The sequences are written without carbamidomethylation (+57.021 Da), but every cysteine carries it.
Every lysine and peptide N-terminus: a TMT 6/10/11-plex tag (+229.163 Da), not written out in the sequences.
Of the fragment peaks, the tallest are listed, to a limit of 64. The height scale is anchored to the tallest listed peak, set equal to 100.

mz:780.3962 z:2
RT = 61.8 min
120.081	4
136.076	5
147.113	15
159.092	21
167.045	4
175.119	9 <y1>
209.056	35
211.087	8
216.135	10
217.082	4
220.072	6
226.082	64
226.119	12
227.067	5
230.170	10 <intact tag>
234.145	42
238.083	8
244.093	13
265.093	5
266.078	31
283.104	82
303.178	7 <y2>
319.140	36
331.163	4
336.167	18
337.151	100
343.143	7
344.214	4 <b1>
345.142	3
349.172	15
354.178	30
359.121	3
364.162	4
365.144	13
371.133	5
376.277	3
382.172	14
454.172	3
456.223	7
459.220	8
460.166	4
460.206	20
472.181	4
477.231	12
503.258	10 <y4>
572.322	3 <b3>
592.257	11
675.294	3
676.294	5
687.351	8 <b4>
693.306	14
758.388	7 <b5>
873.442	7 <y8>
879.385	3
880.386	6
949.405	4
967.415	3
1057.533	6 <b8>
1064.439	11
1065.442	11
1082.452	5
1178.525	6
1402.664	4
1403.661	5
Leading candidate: NVQ[+0.9840]DAIADAEQR
Estimated confidence: 70%
Precursor neutral mass: 1558.778 Da

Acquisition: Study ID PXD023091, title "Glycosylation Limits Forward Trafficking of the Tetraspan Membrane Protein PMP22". The sample analysed here came from Homo sapiens. Experimental condition: strain: HEK293; material: cell lysate; treatment: anti-myc co-immunoprecipitation (PMP22 bait); extract: anti-myc immunoprecipitate; method: TMT 6-plex, MudPIT LC-MS/MS. Protein digestion was performed with trypsin. These are HCD spectra.